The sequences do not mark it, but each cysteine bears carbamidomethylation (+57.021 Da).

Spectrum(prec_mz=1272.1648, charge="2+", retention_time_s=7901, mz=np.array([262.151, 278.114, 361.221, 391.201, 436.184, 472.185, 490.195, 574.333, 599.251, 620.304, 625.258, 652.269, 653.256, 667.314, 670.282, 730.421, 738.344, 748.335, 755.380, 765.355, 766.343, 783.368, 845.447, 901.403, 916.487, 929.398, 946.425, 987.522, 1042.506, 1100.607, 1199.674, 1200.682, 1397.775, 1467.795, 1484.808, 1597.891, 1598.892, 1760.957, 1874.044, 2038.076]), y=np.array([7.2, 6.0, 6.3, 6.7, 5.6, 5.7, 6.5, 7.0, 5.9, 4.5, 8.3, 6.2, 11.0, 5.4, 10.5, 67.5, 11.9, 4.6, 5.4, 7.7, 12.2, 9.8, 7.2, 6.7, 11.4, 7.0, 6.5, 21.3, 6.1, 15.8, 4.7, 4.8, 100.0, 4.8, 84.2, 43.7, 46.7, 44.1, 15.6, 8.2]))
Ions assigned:
y2+	262.151
NY internal	278.114
y3+	361.221
NYL internal	391.201
YGTN internal	436.184
b5-NH3+	490.195
y5+	574.333
b6-H2O+	652.269
b6-NH3+	653.256
b6+	670.282
y7+	730.421
b7-H2O+	765.355
b7-NH3+	766.343
b7+	783.368
y8+	845.447
y9+	916.487
b8-NH3+	929.398
b8+	946.425
y10+	987.522
y11+	1100.607
y12+	1199.674
y12+ 13C	1200.682
y14+	1397.775
y15+	1484.808
y16+	1597.891
y16+ 13C	1598.892
y17+	1760.957
y18+	1874.044
Possible peptides:
1. AYGTNYLYLSPTVIAADGVNVVSR: secure
PTMs: none; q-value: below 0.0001; From protein: Alginate export domain-containing protein (B9G79_02685, A0A1Z3N565); Location: 52-75; Precursor neutral mass: 2542.315 Da; Residues whose order the peaks leave open: A1-Y6, P11-T12, G18-V19, N20-V21, S23-R24

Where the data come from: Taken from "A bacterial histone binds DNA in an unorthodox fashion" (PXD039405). The sample: organism: Bdellovibrio bacteriovorus; material: cells; extract: whole cell extract; method: Q Exactive, HCD, 120 min gradient. Digestion of the proteins employed trypsin. The method of fragmentation was HCD.